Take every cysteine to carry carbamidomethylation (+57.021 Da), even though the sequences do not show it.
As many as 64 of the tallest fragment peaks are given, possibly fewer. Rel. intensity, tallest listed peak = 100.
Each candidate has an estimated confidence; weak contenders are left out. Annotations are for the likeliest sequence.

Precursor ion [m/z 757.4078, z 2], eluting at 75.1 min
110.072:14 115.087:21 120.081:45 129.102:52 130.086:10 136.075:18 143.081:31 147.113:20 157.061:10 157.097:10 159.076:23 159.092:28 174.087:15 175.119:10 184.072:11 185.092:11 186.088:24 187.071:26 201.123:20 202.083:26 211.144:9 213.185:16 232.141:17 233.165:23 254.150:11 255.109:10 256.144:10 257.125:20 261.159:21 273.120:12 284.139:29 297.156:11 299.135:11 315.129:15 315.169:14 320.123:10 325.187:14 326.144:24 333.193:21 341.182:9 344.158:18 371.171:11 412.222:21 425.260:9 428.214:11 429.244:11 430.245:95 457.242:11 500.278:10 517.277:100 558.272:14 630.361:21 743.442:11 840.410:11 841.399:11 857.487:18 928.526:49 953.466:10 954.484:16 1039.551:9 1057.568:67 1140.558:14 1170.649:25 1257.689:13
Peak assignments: 147.113 is y1; 333.193 is y2; 430.245 is y3; 517.277 is y4; 630.361 is y5; 743.442 is y6; 857.487 is y7; 429.244 is y7++; 928.526 is y8; 1057.568 is y9; 1170.649 is y10; 1257.689 is y11; 143.081 is b2; 257.125 is b3; 344.158 is b4; 457.242 is b5; 129.102 is y1-H2O; 130.086 is y1-NH3; 1039.551 is y9-H2O; 326.144 is b4-H2O; 115.087 is a2; 157.097 is int SP-CO; 174.087 is int NS-CO; 184.072 is int NS-H2O; 185.092 is int SP; 186.088 is int AN; 201.123 is int SL; 202.083 is int NS; 255.109 is int ANS-H2O; 256.144 is int PW-CO; 273.120 is int ANS; 284.139 is int PW; 297.156 is int NSL-H2O; 315.129 is int EAN; 315.169 is int NSL; 371.171 is int SPW; 428.214 is int LEAN; 159.092 is imm. W
Sequence: AANSLEANLISPWK
Confidence: 0.99
Chemical formula: C68H108N18O21 | Theoretical neutral mass: 1512.7936 Da | Mass error: +4.9 ppm | Bond coverage: 12 of 13 | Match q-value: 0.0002 | From protein: Uncharacterized protein (DPMN_105043, A0A9D4HAV9) | Observed mass: 1512.801 Da

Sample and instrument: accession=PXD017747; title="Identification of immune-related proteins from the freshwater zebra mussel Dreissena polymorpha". The origin of the sample is Dreissena polymorpha. The proteins were cleaved with trypsin. Note that the instrument was Q Exactive HF.